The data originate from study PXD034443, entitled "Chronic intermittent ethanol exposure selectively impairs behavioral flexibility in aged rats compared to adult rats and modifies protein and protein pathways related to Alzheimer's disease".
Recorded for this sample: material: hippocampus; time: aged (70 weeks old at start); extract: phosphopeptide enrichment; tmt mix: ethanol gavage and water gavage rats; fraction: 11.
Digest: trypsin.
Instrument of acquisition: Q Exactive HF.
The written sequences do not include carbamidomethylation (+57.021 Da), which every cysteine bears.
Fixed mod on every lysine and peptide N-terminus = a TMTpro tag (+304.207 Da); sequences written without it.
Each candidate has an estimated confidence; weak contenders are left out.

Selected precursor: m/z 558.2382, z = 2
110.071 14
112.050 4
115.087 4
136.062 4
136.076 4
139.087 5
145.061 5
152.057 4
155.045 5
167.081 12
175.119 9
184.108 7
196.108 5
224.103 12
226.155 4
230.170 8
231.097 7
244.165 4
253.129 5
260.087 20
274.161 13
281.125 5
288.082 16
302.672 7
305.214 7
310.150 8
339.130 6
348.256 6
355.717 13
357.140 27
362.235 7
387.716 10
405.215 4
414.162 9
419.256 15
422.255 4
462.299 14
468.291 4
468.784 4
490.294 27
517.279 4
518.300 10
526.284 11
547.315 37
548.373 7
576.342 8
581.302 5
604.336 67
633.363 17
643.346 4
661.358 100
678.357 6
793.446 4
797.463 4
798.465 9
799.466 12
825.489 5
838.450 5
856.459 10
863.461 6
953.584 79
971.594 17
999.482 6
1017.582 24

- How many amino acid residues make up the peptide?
  10 residues.

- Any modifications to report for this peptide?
  Yes. What should be reported: phosphorylation on S8.

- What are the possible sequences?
  1) GGAGGGPS(ph)GD - 0.99

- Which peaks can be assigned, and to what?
  m/z 260.09: y3-H3PO4
m/z 305.21: intact tag
m/z 357.14: y4-H3PO4
m/z 362.24: b1
m/z 414.16: y5-H3PO4
m/z 419.26: b2
m/z 462.30: a3
m/z 490.29: b3
m/z 547.32: b4
m/z 576.34: a5
m/z 604.34: b5
m/z 633.36: a6
m/z 643.35: b6-H2O
m/z 661.36: b6

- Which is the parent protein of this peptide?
  Neurogranin (Nrgn, Q04940), residues 69 to 78.

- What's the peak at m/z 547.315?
  m/z 547.315 is labelled b4, which refers to the first 4 residues (GGAG), charge 1+.